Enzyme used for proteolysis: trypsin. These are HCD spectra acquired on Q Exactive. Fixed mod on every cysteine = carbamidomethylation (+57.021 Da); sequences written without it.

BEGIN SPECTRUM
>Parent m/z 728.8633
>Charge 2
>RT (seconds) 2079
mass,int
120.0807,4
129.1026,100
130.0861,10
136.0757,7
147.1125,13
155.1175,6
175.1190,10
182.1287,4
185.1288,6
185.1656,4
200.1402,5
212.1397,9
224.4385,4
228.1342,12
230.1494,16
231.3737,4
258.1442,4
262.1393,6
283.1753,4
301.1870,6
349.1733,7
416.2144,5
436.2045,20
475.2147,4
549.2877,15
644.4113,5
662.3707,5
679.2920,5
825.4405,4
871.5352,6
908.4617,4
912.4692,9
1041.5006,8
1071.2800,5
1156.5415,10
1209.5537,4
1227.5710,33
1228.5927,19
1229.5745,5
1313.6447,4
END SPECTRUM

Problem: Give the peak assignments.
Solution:
- y1 +K, 147.1125
- y2 +D, 262.1393
- y3 +S, 349.1733
- y4 +S, 436.2045
- y5 +L, 549.2877
- y6 +L, 662.3707
- y7 +Y, 825.4405
- y8 +S, 912.4692
- y9 +E, 1041.5006
- y10 +D, 1156.5415
- y11 +A, 1227.5710
- b2 +TK, 230.1494
- b3 +A, 301.1870
- b4 +D, 416.2144
- y1-H2O, 129.1026
- y1-NH3, 130.0861
- y11-H2O, 1209.5537
- b2-H2O, 212.1397
- b3-H2O, 283.1753
- int KA, 200.1402
- Y immonium, 136.0757

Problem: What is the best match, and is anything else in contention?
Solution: TKADESYLLSSDK
Estimated confidence: 0.99
Not ruled out: none

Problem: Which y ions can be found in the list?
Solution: y1, y2, y3, y4, y5, y6, y7, y8, y9, y10 and y11.

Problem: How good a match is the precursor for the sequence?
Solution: A theoretical m/z of 728.8619 puts the error at +1.9 ppm.

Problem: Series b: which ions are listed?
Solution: b2, b3 and b4.

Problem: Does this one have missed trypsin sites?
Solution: Number missed: 1, directly after K2.